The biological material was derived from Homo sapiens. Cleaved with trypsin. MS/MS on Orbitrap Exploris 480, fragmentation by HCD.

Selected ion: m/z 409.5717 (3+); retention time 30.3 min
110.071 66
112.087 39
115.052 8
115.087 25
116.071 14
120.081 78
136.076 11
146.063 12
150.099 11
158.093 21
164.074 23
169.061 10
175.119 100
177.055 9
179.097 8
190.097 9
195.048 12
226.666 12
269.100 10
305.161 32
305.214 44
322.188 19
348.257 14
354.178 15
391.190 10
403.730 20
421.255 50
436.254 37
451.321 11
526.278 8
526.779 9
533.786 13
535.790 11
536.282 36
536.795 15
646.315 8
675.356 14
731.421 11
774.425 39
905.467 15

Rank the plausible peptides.
[+304.2071]-MVRDVFR (confident)

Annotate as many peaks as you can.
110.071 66 ?
112.087 39 R-NH3 immonium
115.052 8 ?
115.087 25 ?
116.071 14 ?
120.081 78 F immonium
136.076 11 ?
146.063 12 ?
150.099 11 ?
158.093 21 y1-NH3
164.074 23 ?
169.061 10 ?
175.119 100 y1
177.055 9 ?
179.097 8 ?
190.097 9 ?
195.048 12 ?
226.666 12 ?
269.100 10 ?
305.161 32 y2-NH3
305.214 44 intact tag
322.188 19 y2
348.257 14 ?
354.178 15 ?
391.190 10 ?
403.730 20 b4²⁺
421.255 50 y3
436.254 37 b1
451.321 11 ?
526.278 8 ?
526.779 9 ?
533.786 13 ?
535.790 11 ?
536.282 36 y4
536.795 15 ?
646.315 8 ?
675.356 14 y5-NH3
731.421 11 ?
774.425 39 y6-NH3
905.467 15 ?

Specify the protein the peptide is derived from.
26S proteasome regulatory subunit 6B (PSMC4, P43686), residues 246 to 252.

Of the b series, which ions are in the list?
b1 and b4.

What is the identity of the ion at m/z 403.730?
The identity of the m/z 403.730 peak is b4²⁺: the first 4 residues (MVRD), charge 2+.

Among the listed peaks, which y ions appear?
y1, y2, y3 and y4.